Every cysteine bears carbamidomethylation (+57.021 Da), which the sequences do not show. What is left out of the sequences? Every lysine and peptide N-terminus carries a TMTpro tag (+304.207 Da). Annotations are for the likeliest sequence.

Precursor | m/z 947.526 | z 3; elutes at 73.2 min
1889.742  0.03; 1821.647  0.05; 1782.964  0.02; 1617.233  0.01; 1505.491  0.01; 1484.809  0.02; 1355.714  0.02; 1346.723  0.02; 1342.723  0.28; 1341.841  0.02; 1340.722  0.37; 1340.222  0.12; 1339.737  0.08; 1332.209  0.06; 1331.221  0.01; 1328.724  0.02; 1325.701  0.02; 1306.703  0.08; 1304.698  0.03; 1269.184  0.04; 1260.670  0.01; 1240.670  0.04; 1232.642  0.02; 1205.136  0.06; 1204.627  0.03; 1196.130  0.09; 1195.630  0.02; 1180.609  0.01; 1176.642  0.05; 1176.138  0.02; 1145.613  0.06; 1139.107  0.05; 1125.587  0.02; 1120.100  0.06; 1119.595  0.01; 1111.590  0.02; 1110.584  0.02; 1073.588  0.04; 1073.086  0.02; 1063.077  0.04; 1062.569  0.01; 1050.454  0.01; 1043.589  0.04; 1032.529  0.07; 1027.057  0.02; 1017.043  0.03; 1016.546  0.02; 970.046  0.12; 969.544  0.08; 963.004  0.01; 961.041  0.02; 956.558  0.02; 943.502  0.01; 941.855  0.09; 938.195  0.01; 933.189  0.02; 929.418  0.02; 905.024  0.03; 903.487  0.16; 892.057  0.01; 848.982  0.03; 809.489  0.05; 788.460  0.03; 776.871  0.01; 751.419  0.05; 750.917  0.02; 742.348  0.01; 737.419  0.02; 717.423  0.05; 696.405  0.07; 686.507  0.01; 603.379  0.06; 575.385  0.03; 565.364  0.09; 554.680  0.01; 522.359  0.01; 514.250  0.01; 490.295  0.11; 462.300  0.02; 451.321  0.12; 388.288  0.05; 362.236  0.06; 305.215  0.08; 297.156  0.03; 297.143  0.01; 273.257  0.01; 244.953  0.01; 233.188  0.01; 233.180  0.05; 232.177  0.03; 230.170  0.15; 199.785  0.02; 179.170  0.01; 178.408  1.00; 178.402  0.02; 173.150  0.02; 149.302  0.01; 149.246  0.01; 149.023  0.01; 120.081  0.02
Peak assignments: imm F = 120.081, internal-PAQ = 297.156, tag ion = 305.215, b1+ = 362.236, y1+ = 451.321, a2+ = 462.300, b2+ = 490.295, y2+ = 565.364, a3+ = 575.385, b3+ = 603.379, y3+ = 696.405, b4+ = 717.423, b11++ = 751.419, b5+ = 788.460, y4+ = 809.489, b6+ = 903.487, y13++ = 905.024, prec-NH3+++ = 941.855, y5+ = 956.558, y14-NH3++ = 961.041, y14++ = 969.544, y14++ isotope = 970.046, b16++ = 1016.546, b16++ isotope = 1017.043, y15++ = 1027.057, b7+ = 1032.529, y6+ = 1043.589, y16++ = 1062.569, b17++ = 1073.086, b17++ isotope = 1073.588, y17-H2O++ = 1110.584, y17++ = 1119.595, b8+ = 1145.613, y18++ = 1176.138, y18++ isotope = 1176.642, b19++ = 1195.630, b9+ = 1232.642, y9+ = 1339.737, b11-NH3+ = 1484.809
Interpretation: GQLNADEISLRPAQSFLMNK - confident, 99%
Modifications: only the fixed ones; Chemical formula: C112[13C]14H208N30[15N]4O37S; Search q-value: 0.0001; Order taken from the database: L10-R11, P12-Q14

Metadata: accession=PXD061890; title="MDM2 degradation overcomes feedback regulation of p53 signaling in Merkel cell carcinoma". Origin (species): Homo sapiens. Cells lysed in 8 M urea/EPPS, reduced (TCEP), alkylated (iodoacetamide), methanol-chloroform precipitated, trypsin digested, TMT labelled and fractionated; analysed on Orbitrap Fusion Lumos. Protease used: trypsin. Spectra from Orbitrap Fusion Lumos, fragmentation method HCD.